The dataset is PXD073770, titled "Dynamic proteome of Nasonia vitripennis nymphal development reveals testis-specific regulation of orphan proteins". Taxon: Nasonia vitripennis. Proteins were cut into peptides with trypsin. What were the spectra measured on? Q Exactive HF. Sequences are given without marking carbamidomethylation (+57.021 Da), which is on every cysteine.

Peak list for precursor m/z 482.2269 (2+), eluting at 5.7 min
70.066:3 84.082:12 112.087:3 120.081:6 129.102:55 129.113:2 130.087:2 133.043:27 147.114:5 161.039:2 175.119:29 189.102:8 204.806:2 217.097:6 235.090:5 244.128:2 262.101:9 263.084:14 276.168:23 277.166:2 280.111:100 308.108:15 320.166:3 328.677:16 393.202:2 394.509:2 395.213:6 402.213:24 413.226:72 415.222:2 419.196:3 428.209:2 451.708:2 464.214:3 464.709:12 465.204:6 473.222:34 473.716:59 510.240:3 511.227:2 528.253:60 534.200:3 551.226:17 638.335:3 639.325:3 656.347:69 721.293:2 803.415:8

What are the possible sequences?
CFKDHTR
ID confidence: confident, 99%

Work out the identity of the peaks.
| m/z | ion |
|---|---|
| 84.082 | K-NH3 immonium |
| 112.087 | R-NH3 immonium |
| 120.081 | F immonium |
| 129.113 | R immonium |
| 133.043 | a1 |
| 175.119 | y1 |
| 244.128 | int(KD) |
| 276.168 | y2 |
| 280.111 | a2 |
| 308.108 | b2 |
| 320.166 | y5-NH3^2 |
| 328.677 | y5^2 |
| 393.202 | y6-H2O^2 |
| 395.213 | y3-H2O |
| 402.213 | y6^2 |
| 413.226 | y3 |
| 473.222 | parent-H2O^2 |
| 473.716 | parent-NH3^2 |
| 510.240 | y4-H2O |
| 511.227 | y4-NH3 |
| 528.253 | y4 |
| 534.200 | b4-NH3 |
| 551.226 | b4 |
| 638.335 | y5-H2O |
| 639.325 | y5-NH3 |
| 656.347 | y5 |
| 803.415 | y6 |

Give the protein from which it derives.
Large ribosomal subunit protein eL6 (A0A7M7QWL5), residues 114 to 120.

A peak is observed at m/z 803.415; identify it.
The ion observed at m/z 803.415 is y6. It represents the last 6 residues (FKDHTR), charge 1+.

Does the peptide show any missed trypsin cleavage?
n = 1; after K3.